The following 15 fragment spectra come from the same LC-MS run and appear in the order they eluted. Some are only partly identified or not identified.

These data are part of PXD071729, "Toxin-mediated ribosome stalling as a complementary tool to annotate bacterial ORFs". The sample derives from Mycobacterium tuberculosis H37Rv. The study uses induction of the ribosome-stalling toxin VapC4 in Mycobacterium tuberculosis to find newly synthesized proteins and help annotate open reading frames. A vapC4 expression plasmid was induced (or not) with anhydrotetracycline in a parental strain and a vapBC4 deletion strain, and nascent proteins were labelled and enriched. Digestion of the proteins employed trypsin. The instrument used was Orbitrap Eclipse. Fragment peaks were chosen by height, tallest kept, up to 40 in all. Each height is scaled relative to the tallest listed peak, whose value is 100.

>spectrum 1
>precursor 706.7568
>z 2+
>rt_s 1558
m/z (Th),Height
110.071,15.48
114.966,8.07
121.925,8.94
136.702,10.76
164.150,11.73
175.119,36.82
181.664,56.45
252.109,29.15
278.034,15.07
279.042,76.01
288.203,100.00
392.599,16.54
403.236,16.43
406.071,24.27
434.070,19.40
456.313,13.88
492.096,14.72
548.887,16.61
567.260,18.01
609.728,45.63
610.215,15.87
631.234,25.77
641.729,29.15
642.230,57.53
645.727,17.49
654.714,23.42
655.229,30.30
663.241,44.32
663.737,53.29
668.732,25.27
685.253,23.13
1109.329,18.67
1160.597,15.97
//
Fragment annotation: no assignments
Match: unassigned
Measured neutral mass: 1411.499 Da

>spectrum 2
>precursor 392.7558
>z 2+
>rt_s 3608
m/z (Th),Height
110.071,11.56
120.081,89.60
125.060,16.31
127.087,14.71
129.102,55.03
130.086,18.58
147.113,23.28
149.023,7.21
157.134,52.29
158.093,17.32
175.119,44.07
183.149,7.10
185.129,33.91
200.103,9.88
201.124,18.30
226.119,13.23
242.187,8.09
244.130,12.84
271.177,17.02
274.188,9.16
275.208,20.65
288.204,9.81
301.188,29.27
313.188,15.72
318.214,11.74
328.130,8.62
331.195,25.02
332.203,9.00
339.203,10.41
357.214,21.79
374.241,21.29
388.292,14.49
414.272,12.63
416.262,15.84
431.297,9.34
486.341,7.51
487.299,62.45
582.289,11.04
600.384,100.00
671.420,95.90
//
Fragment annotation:
mz,ion
175.12,y1 +R
288.20,y2 +I
416.26,y3 +Q
487.30,y4 +A
600.38,y5 +L
671.42,y6 +A
185.13,b2 +IA
158.09,y1-NH3
271.18,y2-NH3
157.13,a2
200.10,AQ internal
313.19,LAQ internal
Match: IALAQIR, 95%
Modified residues: none
Chemical formula: C35H65N11O9
Measured neutral mass: 783.497 Da

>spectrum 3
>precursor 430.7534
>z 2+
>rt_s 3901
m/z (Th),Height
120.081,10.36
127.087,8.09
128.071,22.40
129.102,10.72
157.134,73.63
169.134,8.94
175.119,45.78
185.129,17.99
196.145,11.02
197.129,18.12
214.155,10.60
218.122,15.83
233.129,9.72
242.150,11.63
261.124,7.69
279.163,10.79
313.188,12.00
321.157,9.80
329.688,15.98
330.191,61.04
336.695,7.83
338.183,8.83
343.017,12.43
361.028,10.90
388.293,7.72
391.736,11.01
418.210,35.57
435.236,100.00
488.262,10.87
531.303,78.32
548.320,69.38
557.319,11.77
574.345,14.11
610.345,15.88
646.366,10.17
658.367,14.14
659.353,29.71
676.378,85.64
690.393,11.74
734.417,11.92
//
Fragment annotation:
mz,ion
175.12,y1 +R
338.18,y2 +Y
435.24,y3 +P
548.32,y4 +L
676.38,y6 +AG
185.13,b2 +AL
313.19,b4 +AG
321.16,y2-NH3
418.21,y3-NH3
659.35,y6-NH3
157.13,a2
233.13,PY-CO internal
242.15,LAG internal
261.12,PY internal
Match: ALAGLPYR, 85%
Modified residues: none
Chemical formula: C40H65N11O10
Measured neutral mass: 859.492 Da

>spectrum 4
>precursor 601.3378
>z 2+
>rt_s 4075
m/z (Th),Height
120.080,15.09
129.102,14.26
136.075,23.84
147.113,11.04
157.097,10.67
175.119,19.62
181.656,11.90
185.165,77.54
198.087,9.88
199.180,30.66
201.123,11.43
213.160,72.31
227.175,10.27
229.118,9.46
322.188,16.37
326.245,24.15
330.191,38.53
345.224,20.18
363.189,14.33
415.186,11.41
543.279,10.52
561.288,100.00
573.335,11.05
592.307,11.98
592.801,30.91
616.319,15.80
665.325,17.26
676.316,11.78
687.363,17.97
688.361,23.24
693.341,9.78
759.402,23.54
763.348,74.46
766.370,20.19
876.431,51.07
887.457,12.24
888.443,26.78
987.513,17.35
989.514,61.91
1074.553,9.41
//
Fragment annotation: no assignments
Match: no reliable match
Measured neutral mass: 1200.661 Da

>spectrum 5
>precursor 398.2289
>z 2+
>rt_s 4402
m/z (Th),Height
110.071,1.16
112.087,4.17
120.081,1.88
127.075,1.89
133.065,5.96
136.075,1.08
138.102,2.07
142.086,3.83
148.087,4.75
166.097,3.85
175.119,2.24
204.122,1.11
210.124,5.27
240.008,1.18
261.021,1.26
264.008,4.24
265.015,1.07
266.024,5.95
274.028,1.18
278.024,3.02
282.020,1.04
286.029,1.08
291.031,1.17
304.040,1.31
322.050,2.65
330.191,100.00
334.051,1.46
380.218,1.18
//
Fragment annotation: no assignments
Match: unassigned
Measured neutral mass: 794.443 Da

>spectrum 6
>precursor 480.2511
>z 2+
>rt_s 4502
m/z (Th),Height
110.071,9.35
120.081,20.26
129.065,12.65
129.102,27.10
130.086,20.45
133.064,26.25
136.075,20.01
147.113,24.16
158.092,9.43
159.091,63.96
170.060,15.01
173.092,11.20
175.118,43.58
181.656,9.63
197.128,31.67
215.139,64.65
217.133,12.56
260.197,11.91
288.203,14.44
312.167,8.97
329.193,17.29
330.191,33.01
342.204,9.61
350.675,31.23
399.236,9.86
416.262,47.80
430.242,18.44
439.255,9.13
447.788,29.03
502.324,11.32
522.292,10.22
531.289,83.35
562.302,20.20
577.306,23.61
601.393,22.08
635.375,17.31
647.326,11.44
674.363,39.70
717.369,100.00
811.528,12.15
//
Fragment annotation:
mz,ion
175.12,y1 +R
288.20,y2 +L
416.26,y3 +Q
531.29,y4 +D
717.37,y5 +W
158.09,y1-NH3
399.24,y3-NH3
350.68,y5-NH3²⁺
215.14,a2
159.09,W immonium
Match: EIWDQLR, 95%
Modified residues: none
Chemical formula: C43H66N12O13
Measured neutral mass: 958.488 Da
Likely also present: AAGHNITVPFTPGR/3 at m/z 479.93, with y3 329.19, y4 430.24, y5 577.31, y6 674.36

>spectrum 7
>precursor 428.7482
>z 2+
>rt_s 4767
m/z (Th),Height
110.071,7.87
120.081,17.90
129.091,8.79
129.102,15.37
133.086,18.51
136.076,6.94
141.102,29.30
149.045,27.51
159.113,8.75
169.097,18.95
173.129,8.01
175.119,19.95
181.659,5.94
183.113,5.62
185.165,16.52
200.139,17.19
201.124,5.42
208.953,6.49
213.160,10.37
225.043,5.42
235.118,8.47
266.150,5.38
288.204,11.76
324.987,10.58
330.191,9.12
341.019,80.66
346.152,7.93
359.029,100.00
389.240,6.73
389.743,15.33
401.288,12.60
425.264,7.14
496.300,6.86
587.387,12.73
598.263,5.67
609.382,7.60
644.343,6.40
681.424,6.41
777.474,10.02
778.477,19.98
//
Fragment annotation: no assignments
Match: unknown
Measured neutral mass: 855.482 Da

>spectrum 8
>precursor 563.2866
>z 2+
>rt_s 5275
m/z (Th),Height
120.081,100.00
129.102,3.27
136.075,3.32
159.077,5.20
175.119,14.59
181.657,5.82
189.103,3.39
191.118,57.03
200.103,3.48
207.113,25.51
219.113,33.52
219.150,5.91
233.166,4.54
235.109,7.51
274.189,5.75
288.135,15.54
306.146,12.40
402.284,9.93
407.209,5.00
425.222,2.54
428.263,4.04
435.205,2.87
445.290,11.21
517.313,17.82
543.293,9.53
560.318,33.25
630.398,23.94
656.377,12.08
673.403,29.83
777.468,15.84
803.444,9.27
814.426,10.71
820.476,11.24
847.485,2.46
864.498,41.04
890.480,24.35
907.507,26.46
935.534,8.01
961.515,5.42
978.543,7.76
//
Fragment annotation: no assignments
Match: no confident match
Measured neutral mass: 1124.559 Da

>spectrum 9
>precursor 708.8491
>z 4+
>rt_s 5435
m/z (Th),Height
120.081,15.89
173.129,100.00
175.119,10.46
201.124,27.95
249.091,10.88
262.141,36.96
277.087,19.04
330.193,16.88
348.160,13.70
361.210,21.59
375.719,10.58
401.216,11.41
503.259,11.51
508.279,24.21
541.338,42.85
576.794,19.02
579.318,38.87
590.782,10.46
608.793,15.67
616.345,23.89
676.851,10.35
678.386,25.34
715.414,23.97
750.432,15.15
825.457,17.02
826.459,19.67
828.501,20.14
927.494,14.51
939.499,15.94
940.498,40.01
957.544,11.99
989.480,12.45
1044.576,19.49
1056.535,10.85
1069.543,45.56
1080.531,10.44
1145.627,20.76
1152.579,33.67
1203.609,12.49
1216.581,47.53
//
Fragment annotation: no assignments
Match: none found
Measured neutral mass: 2831.367 Da
Part of the spectrum fits: TVM[+15.9949]ENFVAFVDK/2 at m/z 708.35, with b2 201.12, y2 262.14, b3 348.16, y3 361.21, y4 508.28, y5 579.32, y6 678.39, y8 939.50

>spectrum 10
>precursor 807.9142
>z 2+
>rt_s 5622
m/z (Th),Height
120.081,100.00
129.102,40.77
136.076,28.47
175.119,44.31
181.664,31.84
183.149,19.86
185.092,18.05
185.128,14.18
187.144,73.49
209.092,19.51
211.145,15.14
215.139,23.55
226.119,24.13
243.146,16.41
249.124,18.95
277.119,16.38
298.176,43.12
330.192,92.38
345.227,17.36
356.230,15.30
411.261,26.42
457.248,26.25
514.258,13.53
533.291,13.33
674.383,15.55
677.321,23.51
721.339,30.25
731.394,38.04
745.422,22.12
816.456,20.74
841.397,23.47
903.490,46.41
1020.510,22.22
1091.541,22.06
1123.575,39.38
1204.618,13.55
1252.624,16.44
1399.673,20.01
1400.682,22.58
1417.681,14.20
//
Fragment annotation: no assignments
Match: not identified
Measured neutral mass: 1613.814 Da
Part of the spectrum fits: TIFEGYSAASIEGIR/2 at m/z 807.41, with y1 175.12, b2 215.14, y3 345.23, y6 674.38, y7 745.42, y8 816.46, y9 903.49, y11 1123.58, y12 1252.62

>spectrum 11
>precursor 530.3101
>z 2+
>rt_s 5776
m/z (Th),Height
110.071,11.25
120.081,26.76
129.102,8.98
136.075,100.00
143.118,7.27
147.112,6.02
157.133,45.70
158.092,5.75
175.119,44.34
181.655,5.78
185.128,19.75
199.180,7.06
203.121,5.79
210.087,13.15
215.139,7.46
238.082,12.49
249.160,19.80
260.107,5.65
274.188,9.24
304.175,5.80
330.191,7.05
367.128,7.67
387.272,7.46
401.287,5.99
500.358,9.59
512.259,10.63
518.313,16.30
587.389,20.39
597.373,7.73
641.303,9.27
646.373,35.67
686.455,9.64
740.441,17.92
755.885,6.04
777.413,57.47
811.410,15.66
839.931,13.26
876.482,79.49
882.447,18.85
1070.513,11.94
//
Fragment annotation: no assignments
Match: unidentified
Measured neutral mass: 1058.606 Da
Part of the spectrum fits: AIVMQMLVR/2 at m/z 530.80, with y1 175.12, b2 185.13, y2 274.19, y3 387.27, y4 518.31, y5 646.37, y6 777.41, y7 876.48

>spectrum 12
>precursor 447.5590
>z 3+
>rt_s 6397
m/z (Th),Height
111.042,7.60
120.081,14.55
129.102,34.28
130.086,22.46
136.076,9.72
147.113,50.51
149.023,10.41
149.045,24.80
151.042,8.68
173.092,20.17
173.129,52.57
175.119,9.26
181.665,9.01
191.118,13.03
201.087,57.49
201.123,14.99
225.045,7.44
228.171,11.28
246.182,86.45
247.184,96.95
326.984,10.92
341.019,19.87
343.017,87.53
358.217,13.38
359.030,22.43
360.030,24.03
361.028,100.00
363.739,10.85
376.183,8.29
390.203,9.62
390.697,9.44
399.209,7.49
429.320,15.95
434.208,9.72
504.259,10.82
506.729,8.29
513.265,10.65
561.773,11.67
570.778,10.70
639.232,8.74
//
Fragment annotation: no assignments
Match: no confident match
Measured neutral mass: 1339.655 Da

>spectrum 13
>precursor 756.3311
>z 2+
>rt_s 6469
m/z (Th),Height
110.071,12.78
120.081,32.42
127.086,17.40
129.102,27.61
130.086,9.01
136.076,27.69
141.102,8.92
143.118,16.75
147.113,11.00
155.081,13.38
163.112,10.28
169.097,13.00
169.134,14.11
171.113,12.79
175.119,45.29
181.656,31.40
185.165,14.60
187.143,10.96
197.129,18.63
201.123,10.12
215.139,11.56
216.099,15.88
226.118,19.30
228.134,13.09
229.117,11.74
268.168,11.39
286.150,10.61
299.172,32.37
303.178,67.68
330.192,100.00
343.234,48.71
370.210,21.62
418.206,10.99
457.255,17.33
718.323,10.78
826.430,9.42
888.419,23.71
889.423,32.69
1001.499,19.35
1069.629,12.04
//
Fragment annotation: no assignments
Match: not identified
Measured neutral mass: 1510.648 Da
Part of the spectrum fits: AVQAVLDEIGPAVIGLNADDQR/3 at m/z 755.40, with b2 171.11, y1 175.12, b3 299.17, y2 303.18, b4 370.21, y3 418.21, b8 826.43, y8 888.42, y9 1001.50

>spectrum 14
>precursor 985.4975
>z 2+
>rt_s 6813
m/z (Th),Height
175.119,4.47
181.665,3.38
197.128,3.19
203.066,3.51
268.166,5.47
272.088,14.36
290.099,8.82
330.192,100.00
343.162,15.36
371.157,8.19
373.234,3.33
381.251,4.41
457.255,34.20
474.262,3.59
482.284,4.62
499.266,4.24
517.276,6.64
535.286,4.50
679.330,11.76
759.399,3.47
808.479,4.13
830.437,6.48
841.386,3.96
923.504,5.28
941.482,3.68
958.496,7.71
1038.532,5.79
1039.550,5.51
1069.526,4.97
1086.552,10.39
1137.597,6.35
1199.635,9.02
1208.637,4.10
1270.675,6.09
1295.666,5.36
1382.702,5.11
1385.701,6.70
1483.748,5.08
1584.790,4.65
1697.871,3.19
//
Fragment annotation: no assignments
Match: none found
Measured neutral mass: 1968.980 Da
Part of the spectrum fits: SDSVLSDSSPVAILTTSSAVDDVVQHVAR/3 at m/z 985.84, with y1 175.12, b2 203.07, b3 290.10, y4 482.28, y7 808.48, y8 923.50, y9 1038.53, y10 1137.60, y11 1208.64, y12 1295.67, y13 1382.70, y14 1483.75, y15 1584.79, y16 1697.87

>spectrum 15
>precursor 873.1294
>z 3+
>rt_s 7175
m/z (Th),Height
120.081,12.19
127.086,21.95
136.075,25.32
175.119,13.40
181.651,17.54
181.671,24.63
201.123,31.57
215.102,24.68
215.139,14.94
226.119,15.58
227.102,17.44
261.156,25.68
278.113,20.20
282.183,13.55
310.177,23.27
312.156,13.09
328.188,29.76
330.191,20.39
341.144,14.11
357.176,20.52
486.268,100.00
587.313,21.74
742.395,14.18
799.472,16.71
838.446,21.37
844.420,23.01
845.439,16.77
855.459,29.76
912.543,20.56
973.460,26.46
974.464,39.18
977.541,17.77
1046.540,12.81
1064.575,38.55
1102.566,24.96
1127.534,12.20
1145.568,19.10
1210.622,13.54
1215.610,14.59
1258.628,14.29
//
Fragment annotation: no assignments
Match: unassigned
Measured neutral mass: 2616.366 Da